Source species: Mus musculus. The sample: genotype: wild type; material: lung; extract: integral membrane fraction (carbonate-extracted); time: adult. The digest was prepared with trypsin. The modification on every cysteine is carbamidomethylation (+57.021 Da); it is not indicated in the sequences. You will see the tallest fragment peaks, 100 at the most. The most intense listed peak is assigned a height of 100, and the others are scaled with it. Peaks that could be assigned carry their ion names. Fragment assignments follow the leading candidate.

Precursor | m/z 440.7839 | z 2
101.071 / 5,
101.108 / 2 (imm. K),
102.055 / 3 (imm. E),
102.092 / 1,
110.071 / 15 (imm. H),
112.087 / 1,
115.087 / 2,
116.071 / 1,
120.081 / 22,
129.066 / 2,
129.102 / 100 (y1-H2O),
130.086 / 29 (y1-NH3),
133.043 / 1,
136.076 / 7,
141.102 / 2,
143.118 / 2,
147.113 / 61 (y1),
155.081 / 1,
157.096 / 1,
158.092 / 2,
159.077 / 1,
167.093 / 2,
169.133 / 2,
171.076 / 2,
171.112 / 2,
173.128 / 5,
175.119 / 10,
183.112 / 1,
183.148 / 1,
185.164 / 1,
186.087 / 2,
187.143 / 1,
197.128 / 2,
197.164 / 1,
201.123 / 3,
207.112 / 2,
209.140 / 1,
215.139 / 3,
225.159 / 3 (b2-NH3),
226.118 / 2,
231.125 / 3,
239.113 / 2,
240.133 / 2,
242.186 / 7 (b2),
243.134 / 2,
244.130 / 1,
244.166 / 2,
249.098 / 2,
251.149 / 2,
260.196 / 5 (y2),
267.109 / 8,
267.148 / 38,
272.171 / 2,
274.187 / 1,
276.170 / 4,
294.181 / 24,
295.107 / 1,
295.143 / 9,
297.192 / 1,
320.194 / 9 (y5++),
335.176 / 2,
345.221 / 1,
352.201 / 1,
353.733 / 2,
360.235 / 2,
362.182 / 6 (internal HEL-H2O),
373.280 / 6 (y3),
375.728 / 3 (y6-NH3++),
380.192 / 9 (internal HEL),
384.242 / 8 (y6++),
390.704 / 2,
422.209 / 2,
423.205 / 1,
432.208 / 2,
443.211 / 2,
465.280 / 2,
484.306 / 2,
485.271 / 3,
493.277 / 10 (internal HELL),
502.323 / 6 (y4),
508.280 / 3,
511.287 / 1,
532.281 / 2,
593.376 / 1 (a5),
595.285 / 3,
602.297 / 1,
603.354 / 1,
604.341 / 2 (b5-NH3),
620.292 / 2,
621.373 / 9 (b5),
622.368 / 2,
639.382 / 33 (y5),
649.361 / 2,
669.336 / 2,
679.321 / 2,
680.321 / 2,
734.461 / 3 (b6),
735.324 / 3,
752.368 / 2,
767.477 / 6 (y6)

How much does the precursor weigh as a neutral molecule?
It comes to 879.553 Da, via (m/z − 1.00728) × 2.

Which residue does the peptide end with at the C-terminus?
Lysine (K)

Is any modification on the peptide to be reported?
None.

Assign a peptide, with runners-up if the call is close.
LKHELLK [99%]